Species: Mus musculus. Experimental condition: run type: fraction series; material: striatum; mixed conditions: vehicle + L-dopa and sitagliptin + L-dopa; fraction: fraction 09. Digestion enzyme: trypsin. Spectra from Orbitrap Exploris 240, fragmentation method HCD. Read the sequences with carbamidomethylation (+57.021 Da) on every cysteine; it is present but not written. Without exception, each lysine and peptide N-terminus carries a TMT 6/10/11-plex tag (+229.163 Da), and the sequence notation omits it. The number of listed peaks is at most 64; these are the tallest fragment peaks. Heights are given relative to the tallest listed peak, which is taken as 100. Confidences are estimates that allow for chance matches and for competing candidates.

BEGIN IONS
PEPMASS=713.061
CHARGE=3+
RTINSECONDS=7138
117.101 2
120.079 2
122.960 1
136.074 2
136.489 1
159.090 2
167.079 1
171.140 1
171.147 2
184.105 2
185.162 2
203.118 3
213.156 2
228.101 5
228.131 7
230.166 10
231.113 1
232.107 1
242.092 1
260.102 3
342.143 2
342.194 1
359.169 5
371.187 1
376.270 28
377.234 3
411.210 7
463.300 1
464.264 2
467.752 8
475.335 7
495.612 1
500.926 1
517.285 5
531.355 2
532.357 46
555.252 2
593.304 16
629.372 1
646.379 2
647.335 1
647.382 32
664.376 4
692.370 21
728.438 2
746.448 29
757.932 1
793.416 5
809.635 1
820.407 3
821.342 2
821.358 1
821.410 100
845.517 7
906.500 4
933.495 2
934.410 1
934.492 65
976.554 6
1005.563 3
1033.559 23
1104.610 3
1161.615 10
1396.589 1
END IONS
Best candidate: FSEVELVQMVVDGVK (prob. 99%)
Modified residues: only the fixed ones; Chemical formula: C91[13C]8H163N19[15N]2O28S; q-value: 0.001; Species: Mus musculus; Termini: one end was not made by the enzyme
Fragment annotation: Imm-F 120.079 | LV-CO internal 185.162 | MV-CO internal 203.118 | LV internal 213.156 | VQ internal 228.131 | whole tag 230.166 | MV internal 231.113 | QM-CO internal 232.107 | QM internal 260.102 | VEL internal 342.194 | VQM internal 359.169 | VVDG internal 371.187 | y1+ 376.270 | b1+ 377.234 | b2+ 464.264 | y2+ 475.335 | y3+ 532.357 | b3+ 593.304 | y4-H2O+ 629.372 | y4+ 647.382 | a4+ 664.376 | b4+ 692.370 | y5-H2O+ 728.438 | y5+ 746.448 | a5+ 793.416 | b5+ 821.410 | y6+ 845.517 | a6+ 906.500 | b6+ 934.492 | y7+ 976.554 | a7+ 1005.563 | b7+ 1033.559 | y8+ 1104.610 | b8+ 1161.615